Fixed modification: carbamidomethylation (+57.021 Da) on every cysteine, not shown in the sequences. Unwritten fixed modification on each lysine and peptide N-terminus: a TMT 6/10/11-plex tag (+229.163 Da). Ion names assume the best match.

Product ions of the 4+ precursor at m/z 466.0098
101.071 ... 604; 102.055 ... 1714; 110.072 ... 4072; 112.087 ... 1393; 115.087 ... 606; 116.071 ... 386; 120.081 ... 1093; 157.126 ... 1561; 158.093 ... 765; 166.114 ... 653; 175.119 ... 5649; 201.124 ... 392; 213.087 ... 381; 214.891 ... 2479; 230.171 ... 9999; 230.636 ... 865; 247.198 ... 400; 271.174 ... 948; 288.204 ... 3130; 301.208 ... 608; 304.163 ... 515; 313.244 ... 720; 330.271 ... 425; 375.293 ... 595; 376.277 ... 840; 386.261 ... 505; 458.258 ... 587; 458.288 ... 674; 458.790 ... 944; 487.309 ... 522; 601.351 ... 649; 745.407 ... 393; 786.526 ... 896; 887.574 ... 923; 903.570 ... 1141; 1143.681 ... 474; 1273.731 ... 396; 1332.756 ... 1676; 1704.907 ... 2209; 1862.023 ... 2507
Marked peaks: [(175.12, "y(1) +R"), (166.11, "y(2)²⁺ +R"), (230.64, "y(3)²⁺ +E"), (301.21, "b(1) +A"), (786.53, "b(3) +QK"), (458.29, "b(4)²⁺ +E"), (1143.68, "b(6) +VE"), (158.09, "y(1)-NH3"), (101.07, "imm Q"), (102.06, "imm E"), (112.09, "imm R-NH3"), (230.17, "whole tag")]
Candidate: AQKEVEEEERR - 99%
PTMs: only the fixed ones
Molecular formula: C72[13C]8H135N21[15N]2O27
Share of listed intensity explained: 44%
Bond coverage: 7 of 10
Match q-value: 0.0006
Protein: LIM and calponin homology domains-containing protein 1 (LIMCH1, Q9UPQ0)
Location: 806-816
Taxon: Homo sapiens

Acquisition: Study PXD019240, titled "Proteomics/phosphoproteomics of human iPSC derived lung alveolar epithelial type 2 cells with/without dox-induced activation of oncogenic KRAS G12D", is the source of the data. Source species: Homo sapiens. Tryptic digestion, TMT 10-plex labelling of eight samples, pooling, basic reversed-phase HPLC into 12 fractions; each fraction analysed directly for proteome and after phosphopeptide enrichment; HCD on Q Exactive HF-X; MaxQuant/Andromeda peak lists. Conditions of this sample: strain: iPSC line with NKX2-1 GFP and SFTPC tdTomato reporters; material: iPSC-derived alveolar epithelial type 2 cells; genotype: doxycycline-inducible KRAS G12D in AAVS1; extract: whole proteome; tmt mix: doxycycline vs vehicle. enzyme=trypsin. Source instrument: Q Exactive HF-X. Peaks come from MaxQuant's processed lists, in which most multiply charged fragments are given as 1+.